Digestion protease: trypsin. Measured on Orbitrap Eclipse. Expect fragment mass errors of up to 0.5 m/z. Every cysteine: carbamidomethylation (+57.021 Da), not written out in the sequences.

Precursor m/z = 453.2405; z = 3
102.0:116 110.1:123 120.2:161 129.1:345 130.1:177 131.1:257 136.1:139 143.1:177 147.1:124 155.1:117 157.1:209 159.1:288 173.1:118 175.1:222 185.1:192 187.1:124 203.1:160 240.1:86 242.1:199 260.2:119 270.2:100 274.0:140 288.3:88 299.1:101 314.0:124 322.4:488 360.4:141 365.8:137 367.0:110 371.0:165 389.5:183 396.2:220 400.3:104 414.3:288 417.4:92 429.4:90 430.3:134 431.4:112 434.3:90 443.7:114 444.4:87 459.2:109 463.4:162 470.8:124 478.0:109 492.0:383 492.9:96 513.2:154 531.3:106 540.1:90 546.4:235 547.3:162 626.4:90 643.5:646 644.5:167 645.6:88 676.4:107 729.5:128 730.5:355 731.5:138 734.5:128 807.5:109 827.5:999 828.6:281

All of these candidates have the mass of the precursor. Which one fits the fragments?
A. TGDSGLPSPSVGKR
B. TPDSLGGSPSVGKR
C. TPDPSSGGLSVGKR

A, namely TGDSGLPSPSVGKR. Ion matches (b and y): 14 for A, 10 for B and 7 for C.

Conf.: near certain
Identified fragments:
  827.5 y8
  643.5 y6
  322.4 y6^2
  730.5 y7
  159.1 b2
  414.3 y8^2
  828.6 y8 isotope
  131.1 a2
  546.4 y5
  175.1 y1
  157.1 y1-H2O
  644.5 y6 isotope
  513.2 b6-H2O
  360.4 y3
  731.5 y7 isotope
  365.8 y7^2
  470.8 y9^2
  531.3 b6
  626.4 y6-NH3